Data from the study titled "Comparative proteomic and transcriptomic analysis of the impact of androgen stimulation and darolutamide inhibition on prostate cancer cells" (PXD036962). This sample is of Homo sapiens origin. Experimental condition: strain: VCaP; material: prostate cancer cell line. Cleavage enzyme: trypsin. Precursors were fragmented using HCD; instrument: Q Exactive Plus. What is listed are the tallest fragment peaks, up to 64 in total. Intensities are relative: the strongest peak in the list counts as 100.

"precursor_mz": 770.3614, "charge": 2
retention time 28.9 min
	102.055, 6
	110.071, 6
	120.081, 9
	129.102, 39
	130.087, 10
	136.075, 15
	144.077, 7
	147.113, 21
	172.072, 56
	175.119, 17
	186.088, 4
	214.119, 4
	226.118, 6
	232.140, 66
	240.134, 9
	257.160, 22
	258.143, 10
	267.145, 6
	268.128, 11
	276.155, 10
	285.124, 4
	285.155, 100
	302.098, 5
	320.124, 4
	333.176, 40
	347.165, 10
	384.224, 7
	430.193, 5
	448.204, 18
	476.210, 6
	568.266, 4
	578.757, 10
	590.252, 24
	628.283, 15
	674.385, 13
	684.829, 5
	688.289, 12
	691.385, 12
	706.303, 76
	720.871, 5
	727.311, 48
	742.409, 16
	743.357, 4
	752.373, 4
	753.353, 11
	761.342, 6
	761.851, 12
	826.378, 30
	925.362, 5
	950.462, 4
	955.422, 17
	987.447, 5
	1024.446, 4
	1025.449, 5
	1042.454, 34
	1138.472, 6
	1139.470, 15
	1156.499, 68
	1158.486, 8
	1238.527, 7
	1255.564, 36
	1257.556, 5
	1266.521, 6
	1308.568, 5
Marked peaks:
m/z 175.12: y1+
m/z 232.14: y2+
m/z 347.17: y3+
m/z 476.21: y4+
m/z 590.25: y5+
m/z 727.31: y6+
m/z 826.38: y7+
m/z 955.42: y8+
m/z 1042.45: y9+
m/z 1156.50: y10+
m/z 578.76: y10++
m/z 1255.56: y11+
m/z 628.28: y11++
m/z 684.83: y12++
m/z 172.07: b2+
m/z 285.16: b3+
m/z 384.22: b4+
m/z 950.46: b9+
m/z 1308.57: b12+
m/z 1024.45: y9-H2O+
m/z 1139.47: y10-NH3+
m/z 1238.53: y11-NH3+
m/z 267.15: b3-H2O+
m/z 268.13: b3-NH3+
m/z 568.27: b6-NH3+
m/z 144.08: a2+
m/z 257.16: a3+
m/z 761.85: precursor-NH3++
m/z 214.12: internal-VN
m/z 302.10: internal-EDG
m/z 430.19: internal-VNSE
m/z 102.06: Imm-E
m/z 110.07: Imm-H
m/z 1025.45: y9-H2O+ iso1
Proposed peptides:
1. NGLVNSEVHNEDGR, probability 99%
Chemical formula: C61H98N22O25; Error: +0.6 ppm; Matched intensity: 63%; Bonds covered: 12 of 13; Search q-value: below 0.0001; Protein match: Transmembrane protein 106B (TMEM106B, Q9NUM4); Location: 28-41; Measured neutral mass: 1538.708 Da; Order not fixed by the main ion series: N1-G2